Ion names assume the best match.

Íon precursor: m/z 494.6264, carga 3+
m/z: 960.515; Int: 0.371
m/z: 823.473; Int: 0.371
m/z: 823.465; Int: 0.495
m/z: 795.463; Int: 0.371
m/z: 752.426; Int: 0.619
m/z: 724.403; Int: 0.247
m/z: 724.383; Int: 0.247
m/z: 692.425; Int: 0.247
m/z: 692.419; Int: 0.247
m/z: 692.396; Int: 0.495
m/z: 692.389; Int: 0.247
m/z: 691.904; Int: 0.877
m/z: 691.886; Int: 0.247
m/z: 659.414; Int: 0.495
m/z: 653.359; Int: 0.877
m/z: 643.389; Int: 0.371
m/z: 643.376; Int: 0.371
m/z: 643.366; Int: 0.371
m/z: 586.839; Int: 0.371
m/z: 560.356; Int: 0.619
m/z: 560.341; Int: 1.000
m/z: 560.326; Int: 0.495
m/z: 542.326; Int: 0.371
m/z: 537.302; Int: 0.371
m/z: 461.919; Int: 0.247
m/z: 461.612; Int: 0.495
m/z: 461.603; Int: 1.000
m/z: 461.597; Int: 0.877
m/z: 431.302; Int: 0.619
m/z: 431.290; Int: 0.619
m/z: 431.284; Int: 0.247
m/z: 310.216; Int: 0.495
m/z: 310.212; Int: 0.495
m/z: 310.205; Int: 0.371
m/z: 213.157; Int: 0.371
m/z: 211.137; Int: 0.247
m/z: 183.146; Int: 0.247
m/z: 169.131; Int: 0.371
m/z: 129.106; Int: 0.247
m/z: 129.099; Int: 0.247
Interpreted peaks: 431.302 is y4, 560.341 is y5 +E, 659.414 is y6 +V, 960.515 is y9 +DDA, 537.302 is y10++ +L, 586.839 is y11++ +V, 643.376 is y12++ +L, 691.904 is y13++ +P, 461.603 is y13+++, 310.212 is b3 +VPL, 752.426 is b7, 823.465 is b8 +A, 795.463 is a8, 310.216 is internal-PLV, 653.359 is internal-PLVLDD
Call: VPLVLDDAVEGVKK, probability 99%
Chemical formula: C67H116N16O21 | Calculated mass: 1480.8501 Da | Error: +4.9 ppm | Explained intensity: 49% | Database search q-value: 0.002 | Protein match: Large ribosomal subunit protein uL4 C-terminal domain-containing protein (CHLRE_09g397697v5, A8J0I0) | Position in protein: 150-163 | Cleavage: one end was not made by the enzyme

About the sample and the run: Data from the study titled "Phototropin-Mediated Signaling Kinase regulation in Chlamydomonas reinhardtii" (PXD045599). In terms of species, the sample is from Chlamydomonas reinhardtii. The digest was prepared with trypsin. Run on TripleTOF 5600.